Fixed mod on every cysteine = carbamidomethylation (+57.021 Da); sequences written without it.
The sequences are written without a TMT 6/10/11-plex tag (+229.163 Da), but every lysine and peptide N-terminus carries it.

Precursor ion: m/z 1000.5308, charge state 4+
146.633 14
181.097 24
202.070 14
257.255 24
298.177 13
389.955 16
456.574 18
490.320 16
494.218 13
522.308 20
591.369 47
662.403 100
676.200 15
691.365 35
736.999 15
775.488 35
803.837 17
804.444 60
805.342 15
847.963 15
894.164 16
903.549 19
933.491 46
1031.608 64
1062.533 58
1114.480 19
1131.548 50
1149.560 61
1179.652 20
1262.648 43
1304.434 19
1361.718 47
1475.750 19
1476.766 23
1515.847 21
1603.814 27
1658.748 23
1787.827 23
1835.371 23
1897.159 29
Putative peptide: SCLTLEESLVNQAENPSLVIEDPTVQQLATNK
Chance of being right: 90%
Formula: C166[13C]8H290N42[15N]2O60S; Monoisotopic mass: 3998.0924 Da; Precursor mass error: +0.4 ppm; Bond coverage: 15 of 31; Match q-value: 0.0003; Species: Mytilus galloprovincialis
Ions assigned: 490.32 [y2]; 591.37 [y3]; 662.40 [y4]; 775.49 [y5]; 903.55 [y6]; 1031.61 [y7]; 691.37 [b4]; 804.44 [b5]; 933.49 [b6]; 1062.53 [b7]; 1149.56 [b8]; 1262.65 [b9]; 1361.72 [b10]; 1475.75 [b11]; 1603.81 [b12]; 1131.55 [b8-H2O]; 298.18 [internal-PSL]

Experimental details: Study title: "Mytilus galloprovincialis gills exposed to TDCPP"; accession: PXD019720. Sample species: Mytilus galloprovincialis. Conditions of this sample: run type: fraction series; material: gills; mixed conditions: control, solvent control (acetone) and TDCPP 10 µg/L at 7 and 28 days; extract: high pH reversed-phase peptide fraction; fraction: fraction 4. Proteolysis: trypsin. Recorded on LTQ Orbitrap Elite.